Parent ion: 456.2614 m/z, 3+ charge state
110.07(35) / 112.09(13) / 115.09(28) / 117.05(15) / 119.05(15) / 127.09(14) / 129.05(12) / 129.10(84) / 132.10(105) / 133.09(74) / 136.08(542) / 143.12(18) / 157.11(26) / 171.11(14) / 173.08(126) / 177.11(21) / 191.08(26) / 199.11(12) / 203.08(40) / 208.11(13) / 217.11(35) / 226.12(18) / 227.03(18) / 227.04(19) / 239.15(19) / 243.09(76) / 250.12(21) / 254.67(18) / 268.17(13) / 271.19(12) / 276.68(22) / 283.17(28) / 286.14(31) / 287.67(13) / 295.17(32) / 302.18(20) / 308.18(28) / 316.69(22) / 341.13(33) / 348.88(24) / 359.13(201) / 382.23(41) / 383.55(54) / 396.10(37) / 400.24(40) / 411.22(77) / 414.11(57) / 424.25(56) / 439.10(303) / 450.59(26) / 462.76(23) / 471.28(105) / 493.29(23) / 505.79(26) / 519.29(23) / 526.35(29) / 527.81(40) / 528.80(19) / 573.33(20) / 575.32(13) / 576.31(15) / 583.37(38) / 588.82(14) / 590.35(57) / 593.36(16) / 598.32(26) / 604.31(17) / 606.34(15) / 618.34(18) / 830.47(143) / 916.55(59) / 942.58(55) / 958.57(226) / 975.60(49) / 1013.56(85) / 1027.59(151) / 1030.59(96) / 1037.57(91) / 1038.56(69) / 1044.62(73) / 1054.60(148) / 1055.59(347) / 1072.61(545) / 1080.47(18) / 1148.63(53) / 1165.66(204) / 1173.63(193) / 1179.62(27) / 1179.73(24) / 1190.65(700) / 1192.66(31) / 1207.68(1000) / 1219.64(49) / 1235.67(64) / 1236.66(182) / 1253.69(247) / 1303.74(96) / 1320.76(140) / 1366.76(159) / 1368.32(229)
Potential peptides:
- RRYRPTKNYL	0.99
Chemical formula: C61H99N21O15
Precursor error: -0.4 ppm
Intensity explained: 43%
Cleavages seen: 6 of 9
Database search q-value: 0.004
Taxon: Homo sapiens
Neutral mass: 1365.762 Da
Matched peaks: 1207.68: a9 | 1072.61: b8 | 136.08: immonium Y | 1055.59: b8-NH3 | 958.57: b7 | 1366.76: precursor | 1054.60: b8-H2O | 830.47: b6 | 132.10: y1 | 471.28: b7-NH3++ | 1044.62: a8 | 1235.67: b9 | 527.81: b8-H2O++ | 295.17: y2 | 1192.66: y9-H2O | 308.18: b4-NH3++ | 157.11: b2++ | 450.59: precursor-NH3+++ | 519.29: y4-H2O | 316.69: b4++ | 573.33: int(RYRP) | 618.34: b9++ | 604.31: int(PTKNY) | 112.09: immonium R-NH3

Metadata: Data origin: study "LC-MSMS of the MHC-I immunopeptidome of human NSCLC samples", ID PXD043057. The sample is from Homo sapiens. Experimental condition: material: lung tumor tissue; clinical group: non-small cell lung carcinoma; extract: MHC class I immunoprecipitation (W6/32), eluted peptides. The peptides under study were measured in the absence of a protease digestion step. Recorded on orbitrap.